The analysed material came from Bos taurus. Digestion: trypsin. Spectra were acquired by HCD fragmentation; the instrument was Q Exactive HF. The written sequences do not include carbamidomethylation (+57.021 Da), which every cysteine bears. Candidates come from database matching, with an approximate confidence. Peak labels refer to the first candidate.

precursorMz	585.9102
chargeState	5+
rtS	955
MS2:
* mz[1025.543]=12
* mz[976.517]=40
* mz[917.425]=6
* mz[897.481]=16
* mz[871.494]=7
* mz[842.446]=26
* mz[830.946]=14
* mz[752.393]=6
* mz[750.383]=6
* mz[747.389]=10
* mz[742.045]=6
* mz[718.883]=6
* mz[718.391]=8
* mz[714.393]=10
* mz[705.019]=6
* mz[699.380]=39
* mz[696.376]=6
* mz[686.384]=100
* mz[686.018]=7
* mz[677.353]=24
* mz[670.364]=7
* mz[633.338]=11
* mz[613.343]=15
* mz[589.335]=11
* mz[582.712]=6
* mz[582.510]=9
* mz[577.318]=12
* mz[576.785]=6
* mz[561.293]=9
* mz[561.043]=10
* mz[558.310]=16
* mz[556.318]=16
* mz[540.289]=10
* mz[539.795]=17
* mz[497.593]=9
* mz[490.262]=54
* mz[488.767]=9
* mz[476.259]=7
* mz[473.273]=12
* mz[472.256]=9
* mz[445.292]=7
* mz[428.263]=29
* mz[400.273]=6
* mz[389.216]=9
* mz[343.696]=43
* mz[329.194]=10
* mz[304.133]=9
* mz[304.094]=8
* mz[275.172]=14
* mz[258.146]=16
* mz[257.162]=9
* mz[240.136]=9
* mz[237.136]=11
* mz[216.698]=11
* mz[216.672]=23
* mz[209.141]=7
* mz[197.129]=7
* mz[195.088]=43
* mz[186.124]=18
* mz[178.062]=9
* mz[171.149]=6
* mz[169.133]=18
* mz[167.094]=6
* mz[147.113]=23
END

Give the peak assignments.
147.113 -> y1 | 169.133 -> internal PV-CO | 186.124 -> internal GK | 197.129 -> internal PV | 209.141 -> internal HV-CO | 237.136 -> internal HV | 257.162 -> y2-H2O | 258.146 -> y2-NH3 | 275.172 -> y2 | 329.194 -> b3 | 343.696 -> y6^2 | 389.216 -> y3 | 428.263 -> b4 | 472.256 -> y4-H2O | 490.262 -> y4 | 497.593 -> b13^3 | 539.795 -> b10^2 | 556.318 -> b5 | 582.510 -> p-NH3^5 | 582.712 -> p-NH3^5 iso1 | 589.335 -> y5 | 613.343 -> b6 | 633.338 -> y11^2 | 677.353 -> b12^2 | 686.384 -> y6 | 696.376 -> b7-H2O | 714.393 -> b7 | 718.391 -> y13^2 | 747.389 -> b20^3 | 830.946 -> b15^2 | 842.446 -> b8 | 871.494 -> y8

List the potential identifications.
RATVQGTQHVFQHAVHQEGKPVTNQK
Assignment confidence: 0.99

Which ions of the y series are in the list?
y1, y2, y3, y4, y5, y6, y8, y11 and y13.

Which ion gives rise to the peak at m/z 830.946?
The signal at m/z 830.946 corresponds to b15^2, namely the first 15 residues (RATVQGTQHVFQHAV), charge 2+.

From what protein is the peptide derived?
Bleomycin hydrolase (BLMH, A0AAA9S1Z8), residues 56 to 81.